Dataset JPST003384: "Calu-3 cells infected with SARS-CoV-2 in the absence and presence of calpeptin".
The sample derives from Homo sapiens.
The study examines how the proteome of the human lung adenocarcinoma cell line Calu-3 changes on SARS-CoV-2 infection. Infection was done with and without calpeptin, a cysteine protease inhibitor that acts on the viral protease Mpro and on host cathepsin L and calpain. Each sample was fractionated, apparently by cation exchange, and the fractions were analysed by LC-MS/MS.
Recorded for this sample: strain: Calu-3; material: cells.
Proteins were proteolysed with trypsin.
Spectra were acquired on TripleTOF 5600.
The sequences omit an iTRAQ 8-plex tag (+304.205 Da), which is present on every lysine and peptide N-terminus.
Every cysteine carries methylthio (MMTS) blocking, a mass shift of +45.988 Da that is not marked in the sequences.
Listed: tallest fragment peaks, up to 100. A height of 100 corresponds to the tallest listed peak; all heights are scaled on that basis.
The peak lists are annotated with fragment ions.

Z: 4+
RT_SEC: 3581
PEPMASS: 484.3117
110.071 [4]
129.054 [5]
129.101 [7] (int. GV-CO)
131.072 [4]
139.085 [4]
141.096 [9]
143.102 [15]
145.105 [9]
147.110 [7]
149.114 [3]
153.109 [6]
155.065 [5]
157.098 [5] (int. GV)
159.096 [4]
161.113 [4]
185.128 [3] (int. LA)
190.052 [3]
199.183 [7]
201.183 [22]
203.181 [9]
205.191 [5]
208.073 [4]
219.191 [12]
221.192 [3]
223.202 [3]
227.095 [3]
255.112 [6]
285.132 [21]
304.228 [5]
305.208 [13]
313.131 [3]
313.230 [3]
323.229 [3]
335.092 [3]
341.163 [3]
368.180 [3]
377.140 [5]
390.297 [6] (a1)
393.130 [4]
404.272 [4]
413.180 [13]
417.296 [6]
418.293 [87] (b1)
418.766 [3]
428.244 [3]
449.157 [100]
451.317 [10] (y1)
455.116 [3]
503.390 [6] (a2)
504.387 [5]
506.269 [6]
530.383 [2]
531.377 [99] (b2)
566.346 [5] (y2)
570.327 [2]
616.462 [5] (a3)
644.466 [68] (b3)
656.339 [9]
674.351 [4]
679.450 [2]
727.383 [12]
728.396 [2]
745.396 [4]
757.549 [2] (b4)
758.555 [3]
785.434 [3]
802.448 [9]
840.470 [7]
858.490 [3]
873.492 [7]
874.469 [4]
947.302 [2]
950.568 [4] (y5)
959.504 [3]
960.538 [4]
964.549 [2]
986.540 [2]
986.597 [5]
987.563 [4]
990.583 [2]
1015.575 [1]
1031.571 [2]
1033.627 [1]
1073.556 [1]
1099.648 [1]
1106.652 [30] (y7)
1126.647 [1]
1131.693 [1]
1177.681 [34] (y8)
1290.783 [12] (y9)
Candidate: LLLLAGVDRLDK, probability 0.99
PTMs: only the fixed ones; Calculated monoisotopic mass: 1933.2186 Da; Precursor mass error: -0.4 ppm; Bond coverage: 8 of 11; From protein: Protein phosphatase methylesterase 1 (PPME1, Q9Y570); Location: 317-328; Measured neutral mass: 1933.218 Da; Residues the ladder does not order: G6-V7, D8-L10